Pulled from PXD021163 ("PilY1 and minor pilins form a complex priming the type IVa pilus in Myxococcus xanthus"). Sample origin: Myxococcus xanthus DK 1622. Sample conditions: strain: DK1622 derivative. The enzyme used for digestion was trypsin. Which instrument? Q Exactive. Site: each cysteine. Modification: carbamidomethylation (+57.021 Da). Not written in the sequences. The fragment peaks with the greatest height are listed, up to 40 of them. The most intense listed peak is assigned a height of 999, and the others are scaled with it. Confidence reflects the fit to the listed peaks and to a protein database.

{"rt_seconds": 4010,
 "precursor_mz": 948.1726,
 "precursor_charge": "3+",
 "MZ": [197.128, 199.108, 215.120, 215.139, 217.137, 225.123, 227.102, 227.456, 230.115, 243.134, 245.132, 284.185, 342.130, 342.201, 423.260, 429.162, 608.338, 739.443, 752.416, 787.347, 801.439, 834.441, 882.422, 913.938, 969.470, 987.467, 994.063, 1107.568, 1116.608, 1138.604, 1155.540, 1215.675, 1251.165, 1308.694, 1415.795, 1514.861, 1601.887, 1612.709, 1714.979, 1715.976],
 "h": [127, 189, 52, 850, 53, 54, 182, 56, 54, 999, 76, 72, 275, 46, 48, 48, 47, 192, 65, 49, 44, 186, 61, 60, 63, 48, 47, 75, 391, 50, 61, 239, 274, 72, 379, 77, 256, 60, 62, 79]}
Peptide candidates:
- EIVPEDSSASLLSVSIVGGHLSLEYLK	0.90
Formula: C127H208N30O43; Explained intensity: 80%; Cleavages seen: 10 of 26; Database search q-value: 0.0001; Source protein: prolyl oligopeptidase (pep, Q1DAS8); Position in protein: 312-338; Protein's organism: Myxococcus xanthus; Observed mass: 2841.496 Da
Interpreted peaks: y3 at 423.260 | y6 at 752.416 | y10 at 1116.608 | y11 at 1215.675 | y11++ at 608.338 | y13 at 1415.795 | y14 at 1514.861 | y15 at 1601.887 | y15++ at 801.439 | y16 at 1714.979 | y24++ at 1251.165 | y24+++ at 834.441 | b2 at 243.134 | b3 at 342.201 | b2-H2O at 225.123 | a2 at 215.139 | VP internal at 197.128 | PE-CO internal at 199.108 | PE internal at 227.102 | PED internal at 342.130 | PEDS internal at 429.162 | y16 isotope at 1715.976